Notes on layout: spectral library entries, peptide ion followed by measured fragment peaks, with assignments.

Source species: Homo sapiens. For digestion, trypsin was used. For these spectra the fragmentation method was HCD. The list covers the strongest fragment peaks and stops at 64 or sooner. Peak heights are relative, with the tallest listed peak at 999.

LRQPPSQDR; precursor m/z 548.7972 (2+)
272.17 ... 999 / 363.19 ... 479 / 175.12 ... 403 "y1" / 147.11 ... 262 /
262.14 ... 236 / 253.17 ... 175 "b2-NH3" / 129.10 ... 169 / 699.35 ... 169 "y6" /
531.24 ... 132 / 187.07 ... 108 / 270.19 ... 105 "b2" / 84.08 ... 103 /
181.06 ... 101 / 262.09 ... 93 / 86.10 ... 92 "imm(L/I)" / 689.31 ... 92 /
478.21 ... 90 / 922.48 ... 88 "b8" / 130.09 ... 82 / 212.12 ... 74 /
110.07 ... 72 / 398.25 ... 68 "b3" / 602.29 ... 67 "y5" / 618.27 ... 64 /
772.34 ... 62 / 170.09 ... 61 / 827.40 ... 61 "y7" / 403.15 ... 60 /
112.09 ... 58 "imm(R-NH3)" / 101.07 ... 56 "imm(Q)" / 217.08 ... 56 / 345.18 ... 55 /
810.38 ... 49 "y7-NH3" / 158.09 ... 49 "y1-NH3" / 288.12 ... 47 / 244.13 ... 46 /
350.17 ... 45 "y6(2+)" / 226.12 ... 43 / 120.08 ... 42 / 385.13 ... 38 /
255.15 ... 37 / 381.23 ... 35 "b3-NH3" / 409.12 ... 35 / 270.11 ... 34 /
159.08 ... 32 / 460.20 ... 32 / 84.04 ... 31 "imm(Q-NH3)" / 345.12 ... 31 /
323.07 ... 30 / 115.09 ... 29 / 513.23 ... 28 / 836.34 ... 28 /
199.07 ... 28 / 540.29 ... 27 "prec-NH3(2+)" / 245.06 ... 27 / 198.09 ... 27 /
480.16 ... 26 / 88.04 ... 26 "imm(D)" / 525.23 ... 24 "int(PPSQD)" / 485.28 ... 24 /
97.26 ... 23 / 113.07 ... 23 / 254.16 ... 23 / 940.48 ... 23
Reliability: very high, 98%

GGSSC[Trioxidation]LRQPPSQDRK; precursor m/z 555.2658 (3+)
414.22 ... 999 "y7(2+)" / 730.38 ... 907 "y6" / 827.43 ... 739 "y7" / 285.17 ... 566 "int(RQ)" /
612.84 ... 378 "y10(2+)" / 365.70 ... 370 "y6(2+)" / 174.14 ... 336 / 633.33 ... 314 "y5" /
303.21 ... 274 "y2" / 547.79 ... 253 "y9-NH3(2+)" / 350.17 ... 222 / 604.33 ... 210 "y10-NH3(2+)" /
408.90 ... 194 / 492.25 ... 190 / 709.30 ... 177 "b7" / 602.29 ... 177 /
398.25 ... 175 "int(LRQ)" / 469.74 ... 159 "y8-NH3(2+)" / 332.16 ... 148 / 271.10 ... 142 "b4-H2O" /
157.11 ... 141 / 115.05 ... 136 "b2" / 955.49 ... 127 "y8" / 525.24 ... 121 /
546.30 ... 112 "y4" / 755.38 ... 108 / 175.12 ... 107 / 699.34 ... 106 /
202.08 ... 103 "b3" / 421.19 ... 70 "int(C[Trioxidation]LR)" / 418.24 ... 65 "y3" / 713.36 ... 62 "y6-NH3" /
438.21 ... 59 / 616.31 ... 58 "y5-NH3" / 157.06 ... 55 / 184.07 ... 54 "b3-H2O" /
938.47 ... 53 "y8-NH3" / 405.22 ... 52 "y7-H2O(2+)" / 314.15 ... 51 / 270.19 ... 51 "int(LR)" /
595.25 ... 50 / 732.38 ... 50 / 226.08 ... 49 / 483.75 ... 47 /
174.09 ... 47 "a3" / 129.11 ... 46 "imm(R)" / 837.36 ... 46 "b8" / 809.42 ... 45 "y7-H2O" /
712.38 ... 44 "y6-H2O" / 459.23 ... 43 / 403.23 ... 43 / 257.17 ... 43 "int(RQ-CO)" /
469.25 ... 43 "y8-H2O(2+)" / 549.24 ... 43 / 406.21 ... 42 / 156.08 ... 41 /
811.42 ... 40 / 627.32 ... 40 / 688.34 ... 40 "y11(2+)" / 350.68 ... 39 /
766.87 ... 39 "y13-NH3(2+)" / 397.22 ... 39 / 810.41 ... 37 "y7-NH3" / 327.16 ... 36
Reliability: high, 90%